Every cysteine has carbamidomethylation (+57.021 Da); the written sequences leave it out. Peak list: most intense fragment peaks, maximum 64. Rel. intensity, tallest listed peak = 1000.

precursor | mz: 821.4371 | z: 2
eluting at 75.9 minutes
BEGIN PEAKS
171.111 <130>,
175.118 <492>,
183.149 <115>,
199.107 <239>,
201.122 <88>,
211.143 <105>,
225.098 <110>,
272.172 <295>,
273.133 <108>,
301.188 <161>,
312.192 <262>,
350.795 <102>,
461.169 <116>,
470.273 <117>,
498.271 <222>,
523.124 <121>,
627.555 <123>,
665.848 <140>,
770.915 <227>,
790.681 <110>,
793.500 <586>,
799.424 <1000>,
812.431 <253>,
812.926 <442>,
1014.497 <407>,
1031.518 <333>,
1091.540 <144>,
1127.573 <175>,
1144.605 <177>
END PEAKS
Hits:
- TPLWIGLAGEEGSRR [90%]
Error: -2.3 ppm | Matched intensity: 56% | Backbone bonds with an ion: 6 of 14 | Species: Homo sapiens | Order not fixed by the main ion series: G6-R14
Peak assignments: 175.12 y1, 1031.52 y10, 1144.61 y11, 665.85 y12(2+), 770.92 y14(2+), 199.11 b2, 312.19 b3, 498.27 b4, 1014.50 y10-NH3, 1127.57 y11-NH3, 171.11 a2, 470.27 a4, 812.43 precursor-H2O(2+), 812.93 precursor-NH3(2+), 183.15 internal PL-CO, 211.14 internal PL

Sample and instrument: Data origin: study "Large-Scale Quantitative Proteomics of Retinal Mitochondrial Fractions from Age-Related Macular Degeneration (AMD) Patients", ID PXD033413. Sample source (organism): Homo sapiens. Recorded for this sample: material: retinal pigment epithelium, organelle-enriched fraction; clinical group: no AMD (Minnesota Grading System stage 1). Proteins were cut into peptides with trypsin. Instrument used: Orbitrap Fusion Lumos.